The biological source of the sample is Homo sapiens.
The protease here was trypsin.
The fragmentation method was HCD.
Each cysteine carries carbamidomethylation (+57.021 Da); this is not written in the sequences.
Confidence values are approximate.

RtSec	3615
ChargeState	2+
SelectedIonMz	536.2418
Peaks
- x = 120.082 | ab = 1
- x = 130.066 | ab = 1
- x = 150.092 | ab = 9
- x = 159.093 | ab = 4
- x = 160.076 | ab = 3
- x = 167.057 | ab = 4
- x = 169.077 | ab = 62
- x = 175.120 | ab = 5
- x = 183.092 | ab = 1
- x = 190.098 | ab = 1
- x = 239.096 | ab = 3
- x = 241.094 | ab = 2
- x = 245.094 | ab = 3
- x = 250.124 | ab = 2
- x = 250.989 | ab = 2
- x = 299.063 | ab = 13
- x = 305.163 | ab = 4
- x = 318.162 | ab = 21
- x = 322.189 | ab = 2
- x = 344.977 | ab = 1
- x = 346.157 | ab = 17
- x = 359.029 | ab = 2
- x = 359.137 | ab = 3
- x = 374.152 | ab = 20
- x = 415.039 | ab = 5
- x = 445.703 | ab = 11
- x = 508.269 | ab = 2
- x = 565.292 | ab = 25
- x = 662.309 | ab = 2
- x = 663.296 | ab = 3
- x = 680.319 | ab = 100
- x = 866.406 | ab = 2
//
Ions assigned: 120.082 imm F, 159.093 imm W, 175.120 y1, 305.163 y2-NH3, 322.189 y2, 359.137 internal WDG, 374.152 b2-H2O, 508.269 y3, 565.292 y4, 662.309 y5-H2O, 663.296 y5-NH3, 680.319 y5, 866.406 y6
Rank 1: (ac)-YWDGWFR
How sure: almost certain, 99%
Mods: acetylation on the N-terminus | Chemical formula: C54H62N12O12 | Theoretical neutral mass: 1070.4610 Da | Precursor mass error: +7.5 ppm | Explained intensity: 51% | From protein: Protein phosphatase methylesterase 1 (PPME1, Q9Y570)